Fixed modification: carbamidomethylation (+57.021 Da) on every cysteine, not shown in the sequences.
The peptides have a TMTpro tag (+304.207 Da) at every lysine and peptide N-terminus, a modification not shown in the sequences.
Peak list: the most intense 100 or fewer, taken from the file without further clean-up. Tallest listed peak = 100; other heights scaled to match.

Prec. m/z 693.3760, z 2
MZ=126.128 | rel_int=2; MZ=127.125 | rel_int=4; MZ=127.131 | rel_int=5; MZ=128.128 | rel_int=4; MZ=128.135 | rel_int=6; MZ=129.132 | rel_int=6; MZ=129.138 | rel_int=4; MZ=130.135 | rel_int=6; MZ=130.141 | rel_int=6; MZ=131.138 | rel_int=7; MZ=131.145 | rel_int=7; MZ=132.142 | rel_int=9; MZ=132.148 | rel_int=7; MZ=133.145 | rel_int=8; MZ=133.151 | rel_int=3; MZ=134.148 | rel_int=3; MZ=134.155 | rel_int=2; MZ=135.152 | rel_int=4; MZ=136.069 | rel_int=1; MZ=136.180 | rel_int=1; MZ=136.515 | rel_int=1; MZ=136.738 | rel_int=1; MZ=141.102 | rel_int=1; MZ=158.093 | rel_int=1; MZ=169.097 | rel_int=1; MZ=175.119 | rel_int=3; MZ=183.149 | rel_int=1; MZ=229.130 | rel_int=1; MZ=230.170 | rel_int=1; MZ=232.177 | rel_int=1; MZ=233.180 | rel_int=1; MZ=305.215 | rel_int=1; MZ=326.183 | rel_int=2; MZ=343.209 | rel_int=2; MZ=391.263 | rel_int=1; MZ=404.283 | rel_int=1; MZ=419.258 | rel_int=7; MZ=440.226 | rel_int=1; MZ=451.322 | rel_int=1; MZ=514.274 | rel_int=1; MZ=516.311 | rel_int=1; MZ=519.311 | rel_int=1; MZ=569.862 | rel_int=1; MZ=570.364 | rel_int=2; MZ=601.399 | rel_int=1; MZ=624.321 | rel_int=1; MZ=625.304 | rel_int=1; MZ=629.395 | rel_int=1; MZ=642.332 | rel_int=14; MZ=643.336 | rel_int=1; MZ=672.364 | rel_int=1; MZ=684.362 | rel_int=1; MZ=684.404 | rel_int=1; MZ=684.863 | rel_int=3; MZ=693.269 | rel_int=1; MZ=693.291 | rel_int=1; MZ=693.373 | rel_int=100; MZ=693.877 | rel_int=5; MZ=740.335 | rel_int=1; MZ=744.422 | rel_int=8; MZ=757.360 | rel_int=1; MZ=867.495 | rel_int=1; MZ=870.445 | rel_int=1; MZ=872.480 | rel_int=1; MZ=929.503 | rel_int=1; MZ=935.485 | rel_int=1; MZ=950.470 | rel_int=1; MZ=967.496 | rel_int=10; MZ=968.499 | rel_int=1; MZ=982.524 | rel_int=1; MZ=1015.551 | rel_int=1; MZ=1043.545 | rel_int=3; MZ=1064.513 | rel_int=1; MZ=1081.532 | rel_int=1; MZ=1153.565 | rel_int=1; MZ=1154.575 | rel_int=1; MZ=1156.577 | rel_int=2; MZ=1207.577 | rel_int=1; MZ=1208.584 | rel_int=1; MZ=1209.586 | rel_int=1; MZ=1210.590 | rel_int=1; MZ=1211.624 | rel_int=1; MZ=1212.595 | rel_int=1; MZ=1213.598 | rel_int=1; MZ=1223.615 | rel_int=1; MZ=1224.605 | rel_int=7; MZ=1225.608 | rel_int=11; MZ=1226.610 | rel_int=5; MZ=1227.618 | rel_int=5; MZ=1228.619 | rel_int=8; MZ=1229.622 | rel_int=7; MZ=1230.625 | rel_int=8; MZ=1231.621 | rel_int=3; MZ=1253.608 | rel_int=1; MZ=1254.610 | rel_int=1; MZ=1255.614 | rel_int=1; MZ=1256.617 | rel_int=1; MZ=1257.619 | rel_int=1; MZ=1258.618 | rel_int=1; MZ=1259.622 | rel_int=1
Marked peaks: 175.12 is y1 +R, 343.21 is y3 +PA, 514.27 is y5 +GN, 642.33 is y6 +Q, 757.36 is y7 +D, 870.45 is y8 +I, 967.50 is y9 +P, 419.26 is b1 +N, 516.31 is b2 +P, 629.40 is b3 +I, 744.42 is b4 +D, 872.48 is b5 +Q, 929.50 is b6 +G, 1043.55 is b7 +N, 158.09 is y1-NH3, 229.13 is y2-NH3, 326.18 is y3-NH3, 440.23 is y4-NH3, 625.30 is y6-NH3, 740.34 is y7-NH3, 950.47 is y9-NH3, 391.26 is a1, 601.40 is a3, 1015.55 is a7, 684.86 is parent-NH3^2, 693.37 is parent^2, 141.10 is PA-CO internal, 169.10 is PA internal, 305.22 is tag ion, 126.13 is reporter ion, 127.13 is reporter ion, 127.13 is reporter ion, 128.13 is reporter ion, 128.14 is reporter ion, 129.13 is reporter ion, 129.14 is reporter ion, 130.14 is reporter ion, 130.14 is reporter ion, 131.14 is reporter ion, 131.15 is reporter ion, 132.14 is reporter ion, 132.15 is reporter ion, 133.15 is reporter ion, 133.15 is reporter ion, 134.15 is reporter ion, 134.16 is reporter ion, 135.15 is reporter ion, 643.34 is y6 iso1, 693.88 is parent^2 iso1, 968.50 is y9 iso1
Best match: NPIDQGNPAR 99%
PTMs: only the fixed ones | Molecular formula: C52[13C]7H97N17[15N]2O19 | Monoisotopic mass: 1384.7384 Da | Share of listed intensity explained: 77% | Backbone bonds with an ion: 8 of 9 | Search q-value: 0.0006 | Taxon: Mus musculus | Order not shown by the fragments: P8-A9

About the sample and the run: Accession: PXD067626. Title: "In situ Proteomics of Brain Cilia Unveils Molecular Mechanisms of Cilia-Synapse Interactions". Sample origin: Mus musculus. Sample details: extract: streptavidin-enriched biotinylated proteins; fraction: fraction 3. The protein sample was treated with trypsin for digestion. Ion dissociation was performed by HCD.